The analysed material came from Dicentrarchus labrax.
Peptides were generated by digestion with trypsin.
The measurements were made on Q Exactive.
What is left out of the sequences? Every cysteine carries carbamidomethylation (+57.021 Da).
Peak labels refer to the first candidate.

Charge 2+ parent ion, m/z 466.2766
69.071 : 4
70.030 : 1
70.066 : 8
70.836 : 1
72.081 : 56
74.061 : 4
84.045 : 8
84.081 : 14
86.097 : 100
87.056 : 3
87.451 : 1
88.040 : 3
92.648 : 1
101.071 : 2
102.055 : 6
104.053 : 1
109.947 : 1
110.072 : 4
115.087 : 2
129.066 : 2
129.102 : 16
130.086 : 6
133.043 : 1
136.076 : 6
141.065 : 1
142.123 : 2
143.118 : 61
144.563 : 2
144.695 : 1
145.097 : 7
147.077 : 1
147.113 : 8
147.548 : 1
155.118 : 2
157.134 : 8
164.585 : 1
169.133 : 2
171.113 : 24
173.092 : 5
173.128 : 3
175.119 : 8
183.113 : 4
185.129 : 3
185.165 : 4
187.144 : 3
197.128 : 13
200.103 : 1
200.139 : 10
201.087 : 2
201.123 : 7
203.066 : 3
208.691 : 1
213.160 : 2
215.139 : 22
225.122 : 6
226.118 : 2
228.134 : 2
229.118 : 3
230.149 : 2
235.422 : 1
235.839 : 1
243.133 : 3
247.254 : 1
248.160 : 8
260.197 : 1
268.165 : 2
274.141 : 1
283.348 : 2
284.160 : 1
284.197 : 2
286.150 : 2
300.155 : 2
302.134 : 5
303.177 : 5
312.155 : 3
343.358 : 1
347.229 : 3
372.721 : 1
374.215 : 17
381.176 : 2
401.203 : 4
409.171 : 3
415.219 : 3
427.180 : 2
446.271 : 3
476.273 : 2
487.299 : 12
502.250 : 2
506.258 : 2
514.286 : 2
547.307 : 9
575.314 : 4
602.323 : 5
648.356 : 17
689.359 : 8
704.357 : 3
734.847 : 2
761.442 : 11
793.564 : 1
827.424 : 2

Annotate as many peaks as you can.
147.113 = y1+ +K, 248.160 = y2+ +T, 347.229 = y3+ +V, 476.273 = y4+ +E, 547.307 = y5+ +A, 648.356 = y6+ +T, 761.442 = y7+ +I, 171.113 = b2+ +AV, 284.197 = b3+ +I, 129.102 = y1-H2O+, 130.086 = y1-NH3+, 230.149 = y2-H2O+, 143.118 = a2+, 145.097 = int. TA-CO, 173.092 = int. TA, 173.128 = int. VT-CO, 183.113 = int. VT-H2O, 185.165 = int. VI-CO, 187.144 = int. IT-CO, 197.128 = int. IT-H2O, 201.087 = int. AE, 201.123 = int. VT, 213.160 = int. VI, 215.139 = int. IT, 229.118 = int. EV, 300.155 = int. AEV, 302.134 = int. TAE, 401.203 = int. TAEV, 415.219 = int. ITAE, 72.081 = V immonium, 74.061 = T immonium, 84.045 = E-H2O immonium, 84.081 = K-NH3 immonium, 86.097 = L/I immonium, 102.055 = E immonium

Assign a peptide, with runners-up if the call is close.
AVITAEVTK (0.99)

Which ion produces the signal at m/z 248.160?
m/z 248.160 is labelled y2+, which refers to the last 2 residues (TK), charge 1+.